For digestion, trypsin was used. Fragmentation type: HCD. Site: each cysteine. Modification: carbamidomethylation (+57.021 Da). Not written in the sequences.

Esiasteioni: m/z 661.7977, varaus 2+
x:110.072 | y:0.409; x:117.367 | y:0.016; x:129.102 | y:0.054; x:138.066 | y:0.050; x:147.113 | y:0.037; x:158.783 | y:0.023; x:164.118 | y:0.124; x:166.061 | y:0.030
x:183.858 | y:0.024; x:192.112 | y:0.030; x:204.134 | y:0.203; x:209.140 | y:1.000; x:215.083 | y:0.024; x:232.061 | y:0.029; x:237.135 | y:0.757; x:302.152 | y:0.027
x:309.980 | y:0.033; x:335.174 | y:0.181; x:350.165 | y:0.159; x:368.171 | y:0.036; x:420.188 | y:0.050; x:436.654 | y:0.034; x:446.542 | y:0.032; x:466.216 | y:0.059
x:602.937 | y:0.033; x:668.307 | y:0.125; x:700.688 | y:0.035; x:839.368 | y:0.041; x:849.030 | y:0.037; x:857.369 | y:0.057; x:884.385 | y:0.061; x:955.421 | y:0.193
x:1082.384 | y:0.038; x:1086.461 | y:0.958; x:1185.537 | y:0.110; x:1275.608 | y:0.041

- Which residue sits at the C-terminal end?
  The residue is lysine (K).

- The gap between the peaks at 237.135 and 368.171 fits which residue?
  They sit 131.036 apart, and that matches methionine (M) (residue mass 131.040).

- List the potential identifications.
  HVMATN[+0.9840]TTMMGK
ID confidence: 99%
Competing matches: nothing close

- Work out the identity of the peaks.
  209.140: a(2)+, 1086.461: y(10)+, 237.135: b(2)+, 110.072: imm H, 204.134: y(2)+, 955.421: y(9)+, 335.174: y(3)+, 350.165: b(3)-H2O+, 668.307: y(6)+, 1185.537: y(11)+, 884.385: y(8)+, 466.216: y(4)+, 129.102: y(1)-H2O+, 420.188: b(8)-H2O++, 839.368: b(8)-H2O+, 147.113: y(1)+, 368.171: b(3)+, 302.152: VMA internal

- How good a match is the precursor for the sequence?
  Theory gives m/z 661.7987; the error is then -1.5 ppm.

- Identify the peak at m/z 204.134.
  The ion at m/z 204.134 is y(2)+, corresponding to the last 2 residues (GK), charge 1+.

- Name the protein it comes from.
  Homeobox protein Mohawk (MKX, Q8IYA7), residues 233 to 244.